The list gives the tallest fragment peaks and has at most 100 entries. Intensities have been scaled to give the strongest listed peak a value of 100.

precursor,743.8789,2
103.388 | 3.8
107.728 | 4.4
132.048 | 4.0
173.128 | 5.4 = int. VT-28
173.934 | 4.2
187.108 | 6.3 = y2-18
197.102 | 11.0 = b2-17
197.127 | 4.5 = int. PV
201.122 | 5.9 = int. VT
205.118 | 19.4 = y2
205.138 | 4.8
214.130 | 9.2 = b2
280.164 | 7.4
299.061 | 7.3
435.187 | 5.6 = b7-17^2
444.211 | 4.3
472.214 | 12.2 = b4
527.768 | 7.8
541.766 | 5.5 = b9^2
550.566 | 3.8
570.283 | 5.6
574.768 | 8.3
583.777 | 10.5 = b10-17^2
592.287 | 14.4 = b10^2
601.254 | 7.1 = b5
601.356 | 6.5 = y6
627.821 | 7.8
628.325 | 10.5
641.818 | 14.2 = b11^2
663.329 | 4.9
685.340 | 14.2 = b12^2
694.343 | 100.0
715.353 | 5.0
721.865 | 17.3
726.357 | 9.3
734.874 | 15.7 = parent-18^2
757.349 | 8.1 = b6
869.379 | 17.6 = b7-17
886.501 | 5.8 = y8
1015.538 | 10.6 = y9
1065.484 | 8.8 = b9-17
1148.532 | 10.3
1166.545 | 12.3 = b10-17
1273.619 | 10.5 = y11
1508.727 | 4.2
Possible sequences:
1) GREEEREPVTVSV | 99%
Mods: none
Molecular formula: C61H103N19O24
Monoisotopic mass: 1485.7423 Da
Precursor mass error: +0.6 ppm
Bond coverage: 9 of 12
Protein: Sphingolipid long chain base-responsive protein PIL1 (ASPBRDRAFT_673367, A0A1L9UMG1)
Taxon: Aspergillus brasiliensis
Precursor neutral mass: 1485.743 Da
Residues whose order the peaks leave open: G1-R2, P8-V9

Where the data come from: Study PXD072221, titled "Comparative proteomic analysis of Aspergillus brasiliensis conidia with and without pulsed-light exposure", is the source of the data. Biological source: Aspergillus brasiliensis CBS 101740. Recorded for this sample: strain: CBS 101740; material: conidia; treatment: pulsed light; dose: 1.24 J/cm2. The protease here was trypsin. Run on Q Exactive HF.